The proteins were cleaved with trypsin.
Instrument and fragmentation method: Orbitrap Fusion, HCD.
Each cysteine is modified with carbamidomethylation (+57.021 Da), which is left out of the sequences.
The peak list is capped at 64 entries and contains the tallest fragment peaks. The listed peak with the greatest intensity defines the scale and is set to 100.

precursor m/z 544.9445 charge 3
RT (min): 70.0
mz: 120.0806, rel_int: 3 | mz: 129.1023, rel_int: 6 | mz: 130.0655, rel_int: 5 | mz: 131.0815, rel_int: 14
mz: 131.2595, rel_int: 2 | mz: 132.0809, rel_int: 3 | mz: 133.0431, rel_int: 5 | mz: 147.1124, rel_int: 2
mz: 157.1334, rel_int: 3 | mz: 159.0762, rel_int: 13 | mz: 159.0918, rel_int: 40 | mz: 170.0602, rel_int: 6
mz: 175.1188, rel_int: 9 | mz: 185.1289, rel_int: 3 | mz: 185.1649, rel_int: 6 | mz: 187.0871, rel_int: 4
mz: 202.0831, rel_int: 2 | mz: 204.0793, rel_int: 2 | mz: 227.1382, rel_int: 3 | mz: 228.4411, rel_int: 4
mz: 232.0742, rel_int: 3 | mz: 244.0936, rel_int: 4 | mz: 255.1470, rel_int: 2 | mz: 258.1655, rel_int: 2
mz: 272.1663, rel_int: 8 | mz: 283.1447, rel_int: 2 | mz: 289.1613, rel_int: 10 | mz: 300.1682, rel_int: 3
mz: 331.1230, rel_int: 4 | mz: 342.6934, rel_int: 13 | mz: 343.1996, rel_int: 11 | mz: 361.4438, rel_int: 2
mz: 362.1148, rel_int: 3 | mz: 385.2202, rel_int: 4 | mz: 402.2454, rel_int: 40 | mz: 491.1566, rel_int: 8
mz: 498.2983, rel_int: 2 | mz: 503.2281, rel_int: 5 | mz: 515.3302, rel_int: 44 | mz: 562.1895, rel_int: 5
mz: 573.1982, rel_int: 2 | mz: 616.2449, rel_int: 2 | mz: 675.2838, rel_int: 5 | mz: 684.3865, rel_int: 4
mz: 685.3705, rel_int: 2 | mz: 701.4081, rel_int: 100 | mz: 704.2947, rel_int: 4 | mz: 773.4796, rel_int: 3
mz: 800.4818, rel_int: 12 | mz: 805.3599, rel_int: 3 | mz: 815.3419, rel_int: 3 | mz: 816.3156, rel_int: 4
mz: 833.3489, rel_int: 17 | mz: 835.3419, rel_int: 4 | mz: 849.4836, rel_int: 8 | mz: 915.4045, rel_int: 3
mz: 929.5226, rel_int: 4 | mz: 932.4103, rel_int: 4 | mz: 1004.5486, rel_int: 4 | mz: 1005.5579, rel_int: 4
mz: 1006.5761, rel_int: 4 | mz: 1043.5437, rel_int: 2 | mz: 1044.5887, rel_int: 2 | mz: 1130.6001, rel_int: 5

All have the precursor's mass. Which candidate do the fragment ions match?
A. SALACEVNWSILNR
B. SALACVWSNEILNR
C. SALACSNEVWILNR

SALACSNEVWILNR, candidate C.

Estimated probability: 99%
Fragment ions:
175.12,y1 +R
289.16,y2 +N
402.25,y3 +L
515.33,y4 +I
258.17,y4^2
701.41,y5 +W
800.48,y6 +V
929.52,y7 +E
1043.54,y8 +N
1130.60,y9 +S
159.08,b2 +SA
343.20,b4 +LA
503.23,b5 +C
704.29,b7 +SN
833.35,b8 +E
932.41,b9 +V
385.22,y3-NH3
498.30,y4-NH3
684.39,y5-NH3
342.69,y5-NH3^2
815.34,b8-H2O
816.32,b8-NH3
915.40,b9-NH3
131.08,a2
157.13,int AL-CO
185.13,int AL
202.08,int SN
204.08,int AC-CO
232.07,int AC
244.09,int NE
300.17,int WI
331.12,int SNE
362.11,int CSN
491.16,int CSNE
133.04,immonium C(cam)
159.09,immonium W